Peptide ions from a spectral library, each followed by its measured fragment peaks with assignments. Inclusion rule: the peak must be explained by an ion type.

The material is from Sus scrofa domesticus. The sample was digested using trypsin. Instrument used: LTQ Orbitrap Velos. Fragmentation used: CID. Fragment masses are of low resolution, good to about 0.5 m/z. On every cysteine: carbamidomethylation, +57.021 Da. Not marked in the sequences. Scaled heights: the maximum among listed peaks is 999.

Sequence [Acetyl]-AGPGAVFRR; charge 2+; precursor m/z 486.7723
153.1 <224>[b2-18] 175.1 <999>[y1] 268.2 <661>[b3] 307.2 <405>[b4-18]
325.3 <905>[b4] 396.2 <424>[b5] 397.1 <114>[b5 iso1] 402.0 <736>[y7^2]
430.4 <859>[y8^2] 577.4 <133>[y4] 648.5 <138>[y5] 705.5 <183>[y6]
706.6 <94>[y6 iso1] 798.6 <418>[b8] 799.5 <270>[b8 iso1]
Reliability: near certain

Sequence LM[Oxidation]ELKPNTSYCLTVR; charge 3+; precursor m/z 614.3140
243.1 <71>[b2-18] 261.2 <96>[b2] 274.2 <101>[y2] 358.3 <110>[y3-17]
375.5 <127>[y3] 390.3 <108>[b3] 488.5 <423>[y4] 500.7 <117>[y8^2]
648.4 <435>[y5] 726.7 <100>[y12^2] 791.1 <999>[y13^2] 811.5 <221>[y6]
812.6 <111>[y6 iso1] 864.5 <260>[y14^2] 898.6 <240>[y7] 1210.6 <107>[y10]
Reliability: near certain